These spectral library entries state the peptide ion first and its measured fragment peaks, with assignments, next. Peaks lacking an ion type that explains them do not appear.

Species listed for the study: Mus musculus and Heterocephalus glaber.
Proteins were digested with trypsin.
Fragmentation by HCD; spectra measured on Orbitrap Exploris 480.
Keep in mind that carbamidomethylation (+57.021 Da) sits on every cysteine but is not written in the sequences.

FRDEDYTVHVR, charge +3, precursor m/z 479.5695
909.380 Th / 180 <b7-H2O>; 826.344 Th / 293 <b6>; 663.276 Th / 999 <b5>; 635.281 Th / 985 <a5>; 611.362 Th / 373 <y5>; 510.313 Th / 472 <y4>; 411.247 Th / 840 <y3>; 274.188 Th / 208 <y2>; 206.127 Th / 239 <y3²⁺>; 175.120 Th / 237 <y1>;
136.076 Th / 451 <imm(Y)>; 110.072 Th / 258 <imm(H)>
ID confidence: very strong